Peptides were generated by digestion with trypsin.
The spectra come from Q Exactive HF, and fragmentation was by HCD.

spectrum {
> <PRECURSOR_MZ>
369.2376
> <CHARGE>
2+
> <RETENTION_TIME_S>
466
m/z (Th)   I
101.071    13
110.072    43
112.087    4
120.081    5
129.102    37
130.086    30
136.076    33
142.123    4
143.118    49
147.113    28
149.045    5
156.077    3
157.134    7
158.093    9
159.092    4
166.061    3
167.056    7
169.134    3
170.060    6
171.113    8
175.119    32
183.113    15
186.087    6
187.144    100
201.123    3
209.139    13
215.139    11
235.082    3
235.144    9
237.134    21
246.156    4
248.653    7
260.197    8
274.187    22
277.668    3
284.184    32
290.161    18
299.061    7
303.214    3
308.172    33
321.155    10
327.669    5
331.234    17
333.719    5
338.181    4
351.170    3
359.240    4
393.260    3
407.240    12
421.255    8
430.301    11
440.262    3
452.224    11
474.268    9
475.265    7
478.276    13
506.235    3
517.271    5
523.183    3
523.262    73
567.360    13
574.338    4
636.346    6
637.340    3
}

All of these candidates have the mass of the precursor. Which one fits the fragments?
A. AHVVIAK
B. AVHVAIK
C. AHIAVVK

B, sequence AVHVAIK. Matched fragment ions of the b and y series: 6 for A, 11 for B and 2 for C.

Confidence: 99%
Assignments:
* 110.072 = Imm-H
* 129.102 = y1-H2O
* 130.086 = y1-NH3
* 143.118 = a2
* 147.113 = y1
* 171.113 = b2
* 260.197 = y2
* 284.184 = y5^2
* 290.161 = b3-H2O
* 308.172 = b3
* 331.234 = y3
* 333.719 = y6^2
* 407.240 = b4
* 421.255 = internal-HVAI
* 430.301 = y4
* 478.276 = b5
* 567.360 = y5